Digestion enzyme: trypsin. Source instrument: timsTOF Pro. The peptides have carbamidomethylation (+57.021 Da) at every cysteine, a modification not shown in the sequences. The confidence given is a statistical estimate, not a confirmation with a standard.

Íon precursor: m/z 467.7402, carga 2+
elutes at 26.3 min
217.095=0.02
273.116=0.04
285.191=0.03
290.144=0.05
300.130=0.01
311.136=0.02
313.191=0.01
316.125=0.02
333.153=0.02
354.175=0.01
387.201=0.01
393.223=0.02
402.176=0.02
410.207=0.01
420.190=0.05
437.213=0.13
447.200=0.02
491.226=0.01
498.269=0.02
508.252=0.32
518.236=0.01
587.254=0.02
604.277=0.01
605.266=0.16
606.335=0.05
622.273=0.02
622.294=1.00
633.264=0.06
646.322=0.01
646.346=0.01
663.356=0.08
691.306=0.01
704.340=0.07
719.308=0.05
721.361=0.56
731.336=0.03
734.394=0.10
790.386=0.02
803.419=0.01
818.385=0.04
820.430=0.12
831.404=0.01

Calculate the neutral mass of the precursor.
M = (m/z − 1.00728) × 2 = 933.466 Da.

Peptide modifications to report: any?
None to report.

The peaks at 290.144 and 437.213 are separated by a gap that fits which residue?
The difference is 147.069, which corresponds to phenylalanine (F), residue mass 147.068.

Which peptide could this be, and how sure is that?
1) GGVVNAFDR (almost certain, 99%)

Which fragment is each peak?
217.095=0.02 ?
273.116=0.04 y2-NH3
285.191=0.03 a4
290.144=0.05 y2
300.130=0.01 ?
311.136=0.02 ?
313.191=0.01 b4
316.125=0.02 ?
333.153=0.02 NAF internal
354.175=0.01 ?
387.201=0.01 ?
393.223=0.02 ?
402.176=0.02 ?
410.207=0.01 b5-NH3
420.190=0.05 y3-NH3
437.213=0.13 y3
447.200=0.02 ?
491.226=0.01 y4-NH3
498.269=0.02 b6
508.252=0.32 y4
518.236=0.01 ?
587.254=0.02 ?
604.277=0.01 y5-H2O
605.266=0.16 y5-NH3
606.335=0.05 ?
622.273=0.02 ?
622.294=1.00 y5
633.264=0.06 ?
646.322=0.01 ?
646.346=0.01 ?
663.356=0.08 ?
691.306=0.01 ?
704.340=0.07 y6-NH3
719.308=0.05 ?
721.361=0.56 y6
731.336=0.03 ?
734.394=0.10 ?
790.386=0.02 ?
803.419=0.01 ?
818.385=0.04 ?
820.430=0.12 y7
831.404=0.01 ?
Probably mixed in: ISAGGGVFAR, 2+, precursor 467.76. Ions: y3 393.223, y6 606.335, y7 663.356, y8 734.394